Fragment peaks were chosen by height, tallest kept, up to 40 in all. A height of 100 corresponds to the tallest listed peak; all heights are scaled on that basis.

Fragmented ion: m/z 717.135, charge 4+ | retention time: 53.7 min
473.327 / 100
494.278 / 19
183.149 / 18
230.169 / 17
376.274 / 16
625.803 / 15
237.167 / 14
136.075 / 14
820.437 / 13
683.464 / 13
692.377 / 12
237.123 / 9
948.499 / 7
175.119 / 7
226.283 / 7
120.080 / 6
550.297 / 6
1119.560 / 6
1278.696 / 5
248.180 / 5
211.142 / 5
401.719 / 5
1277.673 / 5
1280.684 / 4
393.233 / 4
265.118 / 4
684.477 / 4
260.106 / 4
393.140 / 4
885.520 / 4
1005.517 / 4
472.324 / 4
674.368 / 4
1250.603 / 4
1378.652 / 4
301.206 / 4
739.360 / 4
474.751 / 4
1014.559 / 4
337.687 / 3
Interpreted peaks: 376.274 is y1+, 473.327 is y2+, 237.167 is y2++, 683.464 is y4+, 393.233 is b1+, 494.278 is b2+, 692.377 is b4+, 820.437 is b5+, 948.499 is b6+, 1005.517 is b7+, 1119.560 is b8+, 1250.603 is b9+, 1378.652 is b10+, 674.368 is b4-H2O+, 183.149 is int(PI-CO), 211.142 is int(PI), 237.123 is int(TY-CO), 260.106 is int(MQ), 265.118 is int(TY), 393.140 is int(YGGD), 136.075 is imm Y, 230.169 is tag ion
Hits:
1. (+229.16)-YTPTQQGNMQVLVTYGGDPIPK(+229.16) (confidence 99%)
Chemical formula: C123[13C]8H207N29[15N]2O38S | Calculated mass: 2864.5148 Da | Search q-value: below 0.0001 | From protein: Filamin-B (FLNB, O75369) | Residues: 910-931 | Organism: Homo sapiens | Observed mass: 2864.511 Da

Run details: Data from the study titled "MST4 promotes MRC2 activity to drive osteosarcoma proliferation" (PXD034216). Sampled organism(s): Homo sapiens. Experimental condition: strain: SaOS-2; material: osteosarcoma cells; tmt mix: MST4 overexpression and empty vector control, three replicates each. Proteolysis was carried out with trypsin. MS instrument: Orbitrap Fusion | fragmentation: HCD.